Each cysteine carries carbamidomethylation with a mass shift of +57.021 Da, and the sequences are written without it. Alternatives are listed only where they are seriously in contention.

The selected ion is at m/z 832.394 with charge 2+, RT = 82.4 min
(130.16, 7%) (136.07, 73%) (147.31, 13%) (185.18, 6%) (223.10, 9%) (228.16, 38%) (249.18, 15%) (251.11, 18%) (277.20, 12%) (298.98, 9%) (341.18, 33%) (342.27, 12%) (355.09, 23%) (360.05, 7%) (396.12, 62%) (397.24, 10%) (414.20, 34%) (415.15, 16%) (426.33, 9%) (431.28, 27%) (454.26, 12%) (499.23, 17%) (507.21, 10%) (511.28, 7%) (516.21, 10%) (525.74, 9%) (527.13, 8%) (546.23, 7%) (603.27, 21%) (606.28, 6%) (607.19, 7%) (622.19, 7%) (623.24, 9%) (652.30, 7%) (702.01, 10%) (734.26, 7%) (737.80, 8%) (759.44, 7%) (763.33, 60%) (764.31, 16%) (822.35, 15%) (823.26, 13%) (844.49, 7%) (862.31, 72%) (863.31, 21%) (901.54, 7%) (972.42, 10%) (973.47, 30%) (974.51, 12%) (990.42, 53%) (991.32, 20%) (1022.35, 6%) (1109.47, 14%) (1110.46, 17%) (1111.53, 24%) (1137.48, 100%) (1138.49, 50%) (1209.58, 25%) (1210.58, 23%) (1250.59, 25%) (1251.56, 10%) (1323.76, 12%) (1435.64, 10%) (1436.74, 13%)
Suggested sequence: YSYIFQVCGDAGGVK 99%
Molecular formula: C75H110N18O23S
Calculated mass: 1662.7712 Da
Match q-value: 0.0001
Observed mass: 1662.773 Da
Order taken from the database: Y1-S2, G12-K15
Marked peaks:
(130.16, 7%)[y1-17] (136.07, 73%)[?] (147.31, 13%)[?] (185.18, 6%)[?] (223.10, 9%)[a2] (228.16, 38%)[y2-18] (249.18, 15%)[?] (251.11, 18%)[b2] (277.20, 12%)[?] (298.98, 9%)[?] (341.18, 33%)[?] (342.27, 12%)[?] (355.09, 23%)[?] (360.05, 7%)[y4] (396.12, 62%)[b3-18] (397.24, 10%)[b3-18+i] (414.20, 34%)[b3] (415.15, 16%)[?] (426.33, 9%)[?] (431.28, 27%)[y5] (454.26, 12%)[?] (499.23, 17%)[a4] (507.21, 10%)[?] (511.28, 7%)[?] (516.21, 10%)[?] (525.74, 9%)[?] (527.13, 8%)[b4] (546.23, 7%)[y6] (603.27, 21%)[y7] (606.28, 6%)[?] (607.19, 7%)[?] (622.19, 7%)[?] (623.24, 9%)[?] (652.30, 7%)[?] (702.01, 10%)[?] (734.26, 7%)[?] (737.80, 8%)[?] (759.44, 7%)[?] (763.33, 60%)[y8] (764.31, 16%)[y8+i] (822.35, 15%)[?] (823.26, 13%)[?] (844.49, 7%)[y9-18] (862.31, 72%)[y9] (863.31, 21%)[y9+i] (901.54, 7%)[b7] (972.42, 10%)[y10-18] (973.47, 30%)[?] (974.51, 12%)[?] (990.42, 53%)[y10] (991.32, 20%)[y10+i] (1022.35, 6%)[?] (1109.47, 14%)[?] (1110.46, 17%)[?] (1111.53, 24%)[?] (1137.48, 100%)[y11] (1138.49, 50%)[y11+i] (1209.58, 25%)[?] (1210.58, 23%)[?] (1250.59, 25%)[y12] (1251.56, 10%)[y12+i] (1323.76, 12%)[?] (1435.64, 10%)[?] (1436.74, 13%)[?]

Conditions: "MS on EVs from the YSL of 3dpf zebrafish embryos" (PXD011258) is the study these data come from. The sample is from Danio rerio. Sample details: material: extracellular vesicles. Enzyme used for proteolysis: trypsin. MS2 spectra: HCD, acquired on LTQ Orbitrap. MS2 resolution: low (0.5 m/z tolerance).